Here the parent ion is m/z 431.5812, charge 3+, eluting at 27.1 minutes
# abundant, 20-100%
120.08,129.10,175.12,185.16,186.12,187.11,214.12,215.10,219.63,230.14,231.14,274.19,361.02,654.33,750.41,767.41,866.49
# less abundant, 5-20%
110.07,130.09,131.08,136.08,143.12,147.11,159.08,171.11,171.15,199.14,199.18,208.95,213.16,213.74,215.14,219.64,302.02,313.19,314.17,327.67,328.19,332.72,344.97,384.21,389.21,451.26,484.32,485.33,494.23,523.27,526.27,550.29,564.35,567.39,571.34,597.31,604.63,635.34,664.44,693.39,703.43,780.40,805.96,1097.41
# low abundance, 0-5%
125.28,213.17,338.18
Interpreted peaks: 175.12: y1 +R, 274.19: y2 +V, 389.21: y3 +N(deam), 526.27: y4 +H, 597.31: y5 +A, 654.33: y6 +G, 327.67: y6++, 767.41: y7 +L, 384.21: y7++, 866.49: y8 +V, 213.16: b2 +LV, 328.19: b3 +N(deam), 185.16: a2, 143.12: int(LG-CO), 171.11: int(LG), 171.15: int(VV-CO), 187.11: int(VN(deam)-CO), 199.14: int(VV), 215.10: int(VN(deam)), 314.17: int(VN(deam)V), 110.07: immonium H
Peptide matches:
* LVN(deam)VVLGAHN(deam)VR - high
PTMs: deamidation on N3 and deamidation on N10 | Theoretical neutral mass: 1291.7248 Da | Explained intensity: 53% | Bond coverage: 10 of 11 | Protein match: Myeloblastin (PRTN3, P24158) | Position in protein: 80-91 | Species: Homo sapiens | Neutral mass: 1291.722 Da

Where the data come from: Material from Homo sapiens was analysed. Experimental condition: material: ancient dental calculus. Proteins were subjected to digestion with trypsin.